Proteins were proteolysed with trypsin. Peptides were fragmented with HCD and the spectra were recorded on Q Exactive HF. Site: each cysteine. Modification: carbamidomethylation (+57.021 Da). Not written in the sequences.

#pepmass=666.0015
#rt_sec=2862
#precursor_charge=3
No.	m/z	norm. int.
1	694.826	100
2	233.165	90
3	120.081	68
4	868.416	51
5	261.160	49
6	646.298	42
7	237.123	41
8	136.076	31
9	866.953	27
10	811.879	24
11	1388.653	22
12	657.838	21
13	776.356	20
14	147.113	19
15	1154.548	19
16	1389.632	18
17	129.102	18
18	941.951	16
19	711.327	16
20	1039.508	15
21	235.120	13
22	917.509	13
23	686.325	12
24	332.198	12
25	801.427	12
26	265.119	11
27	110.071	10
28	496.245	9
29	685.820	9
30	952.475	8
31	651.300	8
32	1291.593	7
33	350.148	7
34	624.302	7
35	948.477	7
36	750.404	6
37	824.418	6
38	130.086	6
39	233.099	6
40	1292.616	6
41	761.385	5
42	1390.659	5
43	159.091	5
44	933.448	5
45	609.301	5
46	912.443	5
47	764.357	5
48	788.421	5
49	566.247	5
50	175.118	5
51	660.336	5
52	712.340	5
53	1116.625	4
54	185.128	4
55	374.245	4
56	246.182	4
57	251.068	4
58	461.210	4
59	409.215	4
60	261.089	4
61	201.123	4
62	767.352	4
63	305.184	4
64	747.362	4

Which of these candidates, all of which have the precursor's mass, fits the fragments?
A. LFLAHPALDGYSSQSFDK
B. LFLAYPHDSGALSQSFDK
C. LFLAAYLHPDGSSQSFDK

Pick B, LFLAYPHDSGALSQSFDK. b and y ions matched to peaks: 11 for A, 19 for B and 11 for C.

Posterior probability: 0.99
What each peak is: 147.11 -> y1 +K; 409.22 -> y3 +FD; 496.25 -> y4 +S; 624.30 -> y5 +Q; 711.33 -> y6 +S; 824.42 -> y7 +L; 952.48 -> y9 +GA; 1039.51 -> y10 +S; 1154.55 -> y11 +D; 1291.59 -> y12 +H; 646.30 -> y12++; 1388.65 -> y13 +P; 694.83 -> y13++; 776.36 -> y14++ +Y; 811.88 -> y15++ +A; 868.42 -> y16++ +L; 941.95 -> y17++ +F; 261.16 -> b2 +LF; 374.25 -> b3 +L; 129.10 -> y1-H2O; 130.09 -> y1-NH3; 685.82 -> y13-H2O++; 686.33 -> y13-NH3++; 767.35 -> y14-H2O++; 933.45 -> y17-NH3++; 233.17 -> a2; 185.13 -> int(LA); 201.12 -> int(LS); 235.12 -> int(PH); 332.20 -> int(FLA); 350.15 -> int(PHD); 110.07 -> H immonium; 120.08 -> F immonium; 136.08 -> Y immonium